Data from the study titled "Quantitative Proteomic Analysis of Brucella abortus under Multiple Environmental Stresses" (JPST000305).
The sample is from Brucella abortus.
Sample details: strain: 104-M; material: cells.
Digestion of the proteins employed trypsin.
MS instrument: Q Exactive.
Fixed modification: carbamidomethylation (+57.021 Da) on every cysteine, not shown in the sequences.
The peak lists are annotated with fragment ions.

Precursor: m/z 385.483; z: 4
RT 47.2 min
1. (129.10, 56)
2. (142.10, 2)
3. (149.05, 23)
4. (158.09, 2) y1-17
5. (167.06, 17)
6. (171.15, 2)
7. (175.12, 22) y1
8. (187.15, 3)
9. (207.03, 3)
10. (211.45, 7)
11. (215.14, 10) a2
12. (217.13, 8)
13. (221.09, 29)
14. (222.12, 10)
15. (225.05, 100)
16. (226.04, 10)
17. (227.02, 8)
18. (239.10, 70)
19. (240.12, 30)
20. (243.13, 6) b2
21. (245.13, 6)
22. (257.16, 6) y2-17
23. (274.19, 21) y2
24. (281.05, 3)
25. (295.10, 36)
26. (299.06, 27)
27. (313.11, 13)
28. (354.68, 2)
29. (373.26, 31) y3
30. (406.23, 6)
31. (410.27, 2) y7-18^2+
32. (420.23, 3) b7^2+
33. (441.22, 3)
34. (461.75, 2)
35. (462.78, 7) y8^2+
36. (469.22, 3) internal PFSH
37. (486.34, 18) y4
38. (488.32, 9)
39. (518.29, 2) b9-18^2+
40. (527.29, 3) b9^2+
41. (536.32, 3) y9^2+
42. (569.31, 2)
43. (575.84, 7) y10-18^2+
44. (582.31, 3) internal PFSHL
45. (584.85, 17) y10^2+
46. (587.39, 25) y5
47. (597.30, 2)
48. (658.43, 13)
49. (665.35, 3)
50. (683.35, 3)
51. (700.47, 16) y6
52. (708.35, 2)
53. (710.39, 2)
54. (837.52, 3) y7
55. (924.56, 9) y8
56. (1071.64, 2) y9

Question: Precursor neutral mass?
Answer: Neutral mass: 1537.903 Da; formula: (m/z − 1.00728) × 4.

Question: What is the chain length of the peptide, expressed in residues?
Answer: Peptide length = 13 residues.

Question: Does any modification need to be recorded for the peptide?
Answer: No modification to report.

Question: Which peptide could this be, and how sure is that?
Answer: IEKPFSHLTIVVR
Certainty: almost certain

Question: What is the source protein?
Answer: Large ribosomal subunit protein uL22 (rplV, Q57CR3), residues 108 to 120.